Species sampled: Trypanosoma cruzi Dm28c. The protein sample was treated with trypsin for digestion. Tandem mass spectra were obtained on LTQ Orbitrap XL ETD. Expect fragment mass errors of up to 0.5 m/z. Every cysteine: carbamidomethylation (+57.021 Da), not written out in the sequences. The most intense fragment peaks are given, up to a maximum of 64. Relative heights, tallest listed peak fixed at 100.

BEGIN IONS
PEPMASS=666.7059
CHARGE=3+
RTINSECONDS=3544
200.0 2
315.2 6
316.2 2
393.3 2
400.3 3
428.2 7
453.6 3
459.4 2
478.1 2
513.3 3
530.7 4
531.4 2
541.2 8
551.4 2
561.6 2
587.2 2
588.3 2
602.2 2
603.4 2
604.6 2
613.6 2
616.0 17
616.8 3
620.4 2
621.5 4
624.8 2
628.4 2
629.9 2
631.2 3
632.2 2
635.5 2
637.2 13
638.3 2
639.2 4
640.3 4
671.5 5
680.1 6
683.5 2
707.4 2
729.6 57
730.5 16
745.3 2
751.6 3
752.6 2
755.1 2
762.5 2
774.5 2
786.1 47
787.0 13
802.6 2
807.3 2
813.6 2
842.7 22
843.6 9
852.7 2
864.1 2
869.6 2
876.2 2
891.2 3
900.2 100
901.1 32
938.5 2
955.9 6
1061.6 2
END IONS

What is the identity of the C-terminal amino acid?
K (lysine).

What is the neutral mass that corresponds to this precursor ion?
With 1.00728 as the proton mass, (m/z − 1.00728) × 3 = 1997.096 Da.

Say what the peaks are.
530.7 y10++, 616.0 y12++, 680.1 y13++, 729.6 y14++, 786.1 y15++, 842.7 y16++, 900.2 y17++, 200.0 b2, 315.2 b3, 428.2 b4, 541.2 b5, 637.2 y18-H2O+++, 400.3 a4, 513.3 a5

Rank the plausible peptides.
AQDLIVQGIHATSIIAGYK
How sure: 0.98

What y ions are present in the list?
y10, y12, y13, y14, y15, y16 and y17.

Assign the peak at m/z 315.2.
Ion b3 is the peak at m/z 315.2: the first 3 residues (AQD), charge 1+.